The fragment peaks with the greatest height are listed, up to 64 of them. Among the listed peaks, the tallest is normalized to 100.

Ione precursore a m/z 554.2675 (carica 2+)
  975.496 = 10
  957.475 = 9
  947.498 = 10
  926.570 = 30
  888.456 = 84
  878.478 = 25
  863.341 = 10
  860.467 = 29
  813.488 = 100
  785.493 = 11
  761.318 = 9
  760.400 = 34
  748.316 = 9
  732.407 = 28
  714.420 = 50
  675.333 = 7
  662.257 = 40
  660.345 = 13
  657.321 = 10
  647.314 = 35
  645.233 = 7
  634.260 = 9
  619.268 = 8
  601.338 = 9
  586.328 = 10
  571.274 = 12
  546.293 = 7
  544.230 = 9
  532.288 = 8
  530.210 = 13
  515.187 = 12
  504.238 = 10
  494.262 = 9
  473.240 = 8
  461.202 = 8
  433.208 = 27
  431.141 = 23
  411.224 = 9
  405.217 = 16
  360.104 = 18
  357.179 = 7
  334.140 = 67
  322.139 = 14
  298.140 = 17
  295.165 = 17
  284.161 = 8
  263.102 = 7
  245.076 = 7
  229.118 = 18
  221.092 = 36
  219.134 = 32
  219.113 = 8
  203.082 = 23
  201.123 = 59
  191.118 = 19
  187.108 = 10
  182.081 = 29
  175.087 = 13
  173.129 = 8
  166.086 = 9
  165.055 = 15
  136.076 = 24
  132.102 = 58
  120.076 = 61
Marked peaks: 132.102 y1 | 191.118 a2 | 219.113 b2 | 334.140 b3 | 433.208 b4 | 504.238 b5 | 619.268 b6 | 748.316 b7 | 863.341 b8
Peptide matches:
#1 AFDVADEDIL | confident
Theoretical neutral mass: 1106.5132 Da
Error: +6.6 ppm
Intensity explained: 16%
Bond coverage: 8 of 9
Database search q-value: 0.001
Taxon: Homo sapiens
Residues whose order the peaks leave open: A1-F2

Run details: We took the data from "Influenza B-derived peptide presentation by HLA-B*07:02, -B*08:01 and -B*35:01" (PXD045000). In terms of species, the sample is from Homo sapiens. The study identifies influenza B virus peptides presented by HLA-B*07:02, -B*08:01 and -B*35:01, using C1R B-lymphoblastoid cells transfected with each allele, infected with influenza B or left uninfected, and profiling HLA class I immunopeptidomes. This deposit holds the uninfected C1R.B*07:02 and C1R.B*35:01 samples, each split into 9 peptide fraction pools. Conditions of this sample: strain: C1R.B*35:01; material: B-lymphoblastoid cells; genotype: transfected with HLA-B*35:01; treatment: uninfected; extract: HLA class I peptides immunopurified with W6/32 antibody; fraction: pool 6. No protease was added before measurement. The instrument used was Q Exactive.